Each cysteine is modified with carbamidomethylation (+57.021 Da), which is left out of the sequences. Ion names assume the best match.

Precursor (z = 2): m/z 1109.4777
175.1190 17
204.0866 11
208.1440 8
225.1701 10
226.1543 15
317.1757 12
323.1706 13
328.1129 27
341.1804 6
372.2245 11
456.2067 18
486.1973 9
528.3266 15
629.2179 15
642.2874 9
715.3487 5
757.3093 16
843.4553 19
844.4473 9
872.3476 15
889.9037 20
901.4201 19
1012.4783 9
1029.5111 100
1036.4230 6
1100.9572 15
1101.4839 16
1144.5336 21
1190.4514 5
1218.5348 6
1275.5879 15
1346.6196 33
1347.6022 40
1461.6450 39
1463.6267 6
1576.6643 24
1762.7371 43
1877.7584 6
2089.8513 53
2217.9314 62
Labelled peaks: 1029.51 y(8) | 2089.85 y(17) | 1762.74 y(14) | 1461.65 y(12) | 1346.62 y(11) | 328.11 internal PDD | 1576.66 y(13) | 1144.53 y(9) | 843.46 y(6) | 456.21 b(4) | 757.31 b(6) | 872.35 b(7) | 226.15 b(2) | 1275.59 y(10) | 629.22 internal PDDWD | 528.33 y(4) | 1100.96 parent-NH3 2+ | 323.17 b(3)-H2O | 372.22 y(3) | 1012.48 y(8)-NH3 | 642.29 b(5) | 208.14 b(2)-H2O | 1877.76 y(15) | 1036.42 b(17) 2+ | 341.18 b(3)
Best hit: KPDDWDDAMDGEWERPQK, 0.99
Elemental formula: C95H136N26O34S | Bond coverage: 14 of 17 | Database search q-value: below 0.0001

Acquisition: Sample source (organism): Schistosoma mansoni. Sample details: material: male posterior third (back end); time: adult, 45 days after mouse infection; sex: male. Proteins were subjected to digestion with trypsin.